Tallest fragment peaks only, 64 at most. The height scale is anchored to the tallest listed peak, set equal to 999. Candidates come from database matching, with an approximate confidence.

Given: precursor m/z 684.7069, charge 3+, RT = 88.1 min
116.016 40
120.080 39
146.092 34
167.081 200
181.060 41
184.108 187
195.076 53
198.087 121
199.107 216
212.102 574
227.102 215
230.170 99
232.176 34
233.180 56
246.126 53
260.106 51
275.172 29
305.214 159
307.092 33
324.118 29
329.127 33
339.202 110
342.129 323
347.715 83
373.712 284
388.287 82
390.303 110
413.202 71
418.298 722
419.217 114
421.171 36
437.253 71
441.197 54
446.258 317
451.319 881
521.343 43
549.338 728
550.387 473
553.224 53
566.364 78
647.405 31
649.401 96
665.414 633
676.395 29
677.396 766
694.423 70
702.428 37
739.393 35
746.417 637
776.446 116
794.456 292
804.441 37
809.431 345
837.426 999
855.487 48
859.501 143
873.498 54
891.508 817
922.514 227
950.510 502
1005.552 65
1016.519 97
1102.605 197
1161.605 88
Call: [TMTpro]-LMQC[Carbamidomethyl]LPNPEDVK[TMTpro]
Estimated confidence: high
Modified residues: a TMTpro tag on the N-terminus, carbamidomethylation on C4 and a TMTpro tag on K12; Error: -2.5 ppm; Intensity explained: 79%; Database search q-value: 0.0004; Taxon: Homo sapiens; Observed mass: 2051.099 Da
Explained peaks: internal PN-CO at 184.108, internal PE-CO at 199.107, internal PN at 212.102, internal PE at 227.102, internal MQ at 260.106, whole tag at 305.214, internal PED-H2O at 324.118, internal PED at 342.129, a1 at 390.303, b1 at 418.298, y5-H2O++ at 437.253, internal PEDV at 441.197, y5++ at 446.258, y1 at 451.319, a2 at 521.343, b2 at 549.338, y2 at 550.387, internal PNPED at 553.224, y3-H2O at 647.405, a3 at 649.401, y3 at 665.414, b3 at 677.396, y4-H2O at 776.446, y4 at 794.456, a4 at 809.431, b4 at 837.426, y5-H2O at 873.498, y5 at 891.508, a5 at 922.514, b5 at 950.510, y6 at 1005.552, y7 at 1102.605, b7 at 1161.605

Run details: Sample: Homo sapiens. Proteins were cut into peptides with trypsin. Fragmentation by HCD; spectra measured on Orbitrap Exploris 480.